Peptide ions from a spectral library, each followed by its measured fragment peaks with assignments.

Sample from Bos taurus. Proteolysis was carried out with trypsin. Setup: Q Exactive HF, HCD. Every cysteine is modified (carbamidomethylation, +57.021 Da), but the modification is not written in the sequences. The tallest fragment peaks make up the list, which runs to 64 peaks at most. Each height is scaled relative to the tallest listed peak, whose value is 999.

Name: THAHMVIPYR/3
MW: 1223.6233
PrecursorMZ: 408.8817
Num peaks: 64
146.060 78
147.113 656
155.082 112
159.077 126
171.113 276
175.119 711 y1
183.149 79
187.072 293
195.088 86
197.129 80
199.107 104
200.140 67
203.121 130
209.103 164
214.082 110
215.066 102
218.121 66 y3^2
233.093 78
233.127 73
239.114 148 b2
240.133 66
250.119 190
258.145 114
260.198 335
276.156 132
289.629 87 b5^2
300.157 136
302.098 103
304.097 104
304.138 86
310.151 75 b3
321.154 67 y2-NH3
325.166 107
330.093 119
338.184 110 y2
339.166 86 b6^2
340.147 83 AHM internal
347.192 334
373.282 139
383.277 100
399.725 171
418.210 133 y3-NH3
435.236 999 y3
444.318 183
446.152 135
447.209 357 b4
452.248 98
460.275 202
477.211 145
516.288 225
531.290 155 y4-NH3
548.319 334 y4
559.345 446
574.356 122
578.251 227 b5
585.349 76
618.321 386
647.388 163 y5
661.413 132
674.370 270
677.321 109 b6
686.371 97
719.368 291
778.431 77 y6
Conf.: 0.99

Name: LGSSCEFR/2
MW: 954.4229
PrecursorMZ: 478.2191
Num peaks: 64
141.103 382
143.118 307 a2
145.060 66
147.112 339
158.092 109 y1-NH3
159.076 105
159.113 93
169.097 383
169.133 73
171.113 363 b2
171.149 67
173.092 67
175.071 85
175.119 508 y1
181.061 89
185.164 67
187.072 91
187.145 155
197.128 113
199.072 140
199.181 61
207.114 115
215.140 106
216.071 651
221.128 231
226.082 80
226.119 150
227.065 80
233.129 74
235.109 85
240.135 152 b3-H2O
249.124 106
258.144 137 b3
284.126 68
304.129 182
319.173 152
322.188 245 y2
329.694 133
365.220 60
409.221 84
410.224 103
413.738 67
432.258 109
435.204 139
450.217 64
451.230 152 y3
459.271 66
469.732 69
513.275 97
560.281 101
588.310 146
611.263 350 y4
658.382 494
660.372 95
673.411 65
689.359 62
697.289 76
698.296 303 y5
729.412 160
740.380 77
742.373 92
785.319 496 y6
824.337 148 y7-H2O
842.347 999 y7
Conf.: 0.99

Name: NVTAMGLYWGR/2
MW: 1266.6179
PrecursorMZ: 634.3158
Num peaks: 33
143.118 138 GL-CO internal
147.113 161
169.097 262
171.113 154 GL internal
175.119 127 y1
185.165 315
186.087 135
186.124 999 a2
195.086 206
201.124 125 VT internal
207.114 149
211.871 106
213.161 130
214.119 250 b2
233.095 116
270.518 120
290.161 147
297.157 201 b3-H2O
304.107 621
308.172 140
332.195 148
368.192 124 b4-H2O
693.012 193
702.356 316
748.431 291
751.388 384 y6
771.816 135
811.433 127
853.407 140
882.423 367 y7
953.463 302 y8
1054.504 765 y9
1055.524 257
Conf.: 0.99